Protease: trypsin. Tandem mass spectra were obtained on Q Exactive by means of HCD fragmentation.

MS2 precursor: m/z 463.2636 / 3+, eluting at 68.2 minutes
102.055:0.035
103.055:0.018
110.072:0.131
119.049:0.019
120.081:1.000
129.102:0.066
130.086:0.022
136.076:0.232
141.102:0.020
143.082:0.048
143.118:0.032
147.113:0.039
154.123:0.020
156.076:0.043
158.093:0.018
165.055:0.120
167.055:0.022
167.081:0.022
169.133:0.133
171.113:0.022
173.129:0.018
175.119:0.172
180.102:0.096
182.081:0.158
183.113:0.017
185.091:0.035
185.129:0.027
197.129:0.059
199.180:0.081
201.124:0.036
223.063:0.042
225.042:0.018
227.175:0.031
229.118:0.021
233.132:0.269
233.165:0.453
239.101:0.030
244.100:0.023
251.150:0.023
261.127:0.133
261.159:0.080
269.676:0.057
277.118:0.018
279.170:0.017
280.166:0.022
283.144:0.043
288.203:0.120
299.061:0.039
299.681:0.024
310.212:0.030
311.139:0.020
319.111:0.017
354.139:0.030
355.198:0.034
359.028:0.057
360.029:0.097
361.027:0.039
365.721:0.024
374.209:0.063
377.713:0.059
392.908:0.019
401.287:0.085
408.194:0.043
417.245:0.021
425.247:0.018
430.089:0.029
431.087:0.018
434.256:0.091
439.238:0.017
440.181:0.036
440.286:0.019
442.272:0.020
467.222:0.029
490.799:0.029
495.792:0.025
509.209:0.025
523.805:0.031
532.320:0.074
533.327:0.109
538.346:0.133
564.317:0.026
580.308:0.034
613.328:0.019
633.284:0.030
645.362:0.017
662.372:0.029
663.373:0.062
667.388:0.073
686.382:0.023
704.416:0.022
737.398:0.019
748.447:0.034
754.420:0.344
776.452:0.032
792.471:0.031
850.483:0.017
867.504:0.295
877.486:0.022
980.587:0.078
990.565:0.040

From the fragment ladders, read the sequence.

Since the precursor at m/z 463.2636 has charge 3+, its neutral mass is 1386.769 Da.

We read the y series from the C-terminus, starting from water plus a proton (19.018):
y1 175.119: +156.101 = R
y2 288.203: +113.084 = L/I
y3 401.287: +113.084 = L/I
y4 538.346: +137.059 = H
y5 667.388: +129.042 = E
y6 754.420: +87.032 = S
y7 867.504: +113.084 = L/I
y8 980.587: +113.083 = L/I
The last y ion falls 407.19 short of MH+, which corresponds to an unread stretch

Beginning at a proton (1.007), read the b ions from the N-terminus:
b2 261.159: +260.152 = a gap that fits F + L/I (order open)
b3 408.194: +147.035 = M(+15.99)

Putting the steps together: (260.152 Da)M(ox)LLSEHLLR. This is not a full sequence. Read L as L or I.

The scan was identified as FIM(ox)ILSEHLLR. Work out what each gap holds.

Gap 260.152 -> FI (260.152)
The whole peptide comes to 1386.769 Da, against 1386.769 measured.

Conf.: almost certain, 99%
Matched peaks:
mz,ion
102.06,E immonium
110.07,H immonium
120.08,F immonium
158.09,y(1)-NH3
173.13,int. LS-CO
175.12,y(1)
183.11,int. LS-H2O
199.18,int. IL-CO
201.12,int. LS
227.18,int. IL
233.13,int. IM(ox)-CO
233.17,a(2)
251.15,int. HL
261.13,int. IM(ox)
261.16,b(2)
269.68,y(4)^2
288.20,y(2)
354.14,int. SEH
374.21,int. IM(ox)I
377.71,y(6)^2
401.29,y(3)
408.19,b(3)
425.25,y(7)-H2O^2
434.26,y(7)^2
467.22,int. LSEH
490.80,y(8)^2
538.35,y(4)
564.32,y(9)^2
667.39,y(5)
737.40,y(6)-NH3
754.42,y(6)
850.48,y(7)-NH3
867.50,y(7)
980.59,y(8)